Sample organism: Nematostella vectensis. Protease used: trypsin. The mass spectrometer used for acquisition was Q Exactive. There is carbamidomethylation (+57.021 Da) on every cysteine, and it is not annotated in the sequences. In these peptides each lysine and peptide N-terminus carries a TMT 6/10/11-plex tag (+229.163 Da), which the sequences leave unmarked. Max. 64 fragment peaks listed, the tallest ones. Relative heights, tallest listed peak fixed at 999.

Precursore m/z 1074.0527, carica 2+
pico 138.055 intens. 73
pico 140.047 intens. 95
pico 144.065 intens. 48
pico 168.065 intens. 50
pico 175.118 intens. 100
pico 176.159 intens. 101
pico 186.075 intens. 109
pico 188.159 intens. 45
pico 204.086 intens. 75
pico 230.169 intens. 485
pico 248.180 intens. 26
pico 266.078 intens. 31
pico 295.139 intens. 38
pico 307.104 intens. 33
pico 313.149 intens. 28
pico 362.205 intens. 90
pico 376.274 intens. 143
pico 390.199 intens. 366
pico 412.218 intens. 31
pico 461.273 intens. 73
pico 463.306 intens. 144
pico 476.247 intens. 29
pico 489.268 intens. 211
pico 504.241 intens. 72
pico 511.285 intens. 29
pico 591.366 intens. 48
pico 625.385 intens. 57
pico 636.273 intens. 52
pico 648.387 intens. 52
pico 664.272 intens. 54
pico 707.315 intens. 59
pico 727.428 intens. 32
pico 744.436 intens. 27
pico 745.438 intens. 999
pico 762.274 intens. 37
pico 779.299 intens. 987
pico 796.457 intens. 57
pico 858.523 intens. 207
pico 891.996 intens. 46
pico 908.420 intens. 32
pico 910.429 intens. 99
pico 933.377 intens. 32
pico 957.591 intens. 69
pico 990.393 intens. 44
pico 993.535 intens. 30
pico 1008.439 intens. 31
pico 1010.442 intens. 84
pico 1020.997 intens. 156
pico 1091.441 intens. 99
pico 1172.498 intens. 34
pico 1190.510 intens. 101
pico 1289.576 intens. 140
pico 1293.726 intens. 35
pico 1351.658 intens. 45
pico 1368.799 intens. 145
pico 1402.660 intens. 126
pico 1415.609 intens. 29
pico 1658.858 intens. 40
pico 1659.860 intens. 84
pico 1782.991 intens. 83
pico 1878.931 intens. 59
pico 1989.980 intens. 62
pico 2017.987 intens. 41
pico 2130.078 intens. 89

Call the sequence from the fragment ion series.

Precursor neutral mass is 2146.091 Da (m/z 1074.0527, charge state 2+).

y series, C-terminal residue first, counted from water plus a proton (19.018):
y1 376.274: +357.256 = K(+229.16)
y2 463.306: +87.032 = S
y3 591.366: +128.060 = Q
y4 648.387: +57.021 = G
y5 745.438: +97.051 = P
y6 858.523: +113.085 = L/I
y7 957.591: +99.068 = V
y(n) 1368.799: +411.208 = unidentified residues
What remains between the final y ion and the whole peptide (MH+)? 778.30 = unidentified residues

b series, N-terminal residue first, counted from a proton (1.007):
b1 390.199: +389.192 = C(+57.02) with the terminal +229.16
b2 504.241: +114.042 = N
b3 664.272: +160.031 = C(+57.02)
b4 779.299: +115.027 = D
b6 933.377: +154.078 = a mass that would fit G + P
b7 990.393: +57.016 = G
b8 1091.441: +101.048 = T
b9 1190.510: +99.069 = V
b10 1289.576: +99.066 = V
b11 1402.660: +113.084 = L/I

Combined: CNCD(154.078 Da)GTVVLPGQSK. These steps give only the mass of each gap. L stands for leucine or isoleucine, which have the same mass.

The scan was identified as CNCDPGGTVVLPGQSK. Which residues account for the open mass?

154.078 Da is PG, whose residues add up to 154.074.
The peptide's calculated mass is 2146.092 Da.

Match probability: 99%
Ion assignments:
* 230.169 = intact tag
* 313.149 = internal-PGGT
* 362.205 = a1
* 376.274 = y1
* 390.199 = b1
* 412.218 = internal-PGGTV
* 463.306 = y2
* 476.247 = a2
* 504.241 = b2
* 511.285 = internal-PGGTVV
* 591.366 = y3
* 636.273 = a3
* 648.387 = y4
* 664.272 = b3
* 727.428 = y5-H2O
* 745.438 = y5
* 762.274 = b4-NH3
* 779.299 = b4
* 858.523 = y6
* 933.377 = b6
* 957.591 = y7
* 990.393 = b7
* 1091.441 = b8
* 1172.498 = b9-H2O
* 1190.510 = b9
* 1289.576 = b10
* 1368.799 = y12
* 1402.660 = b11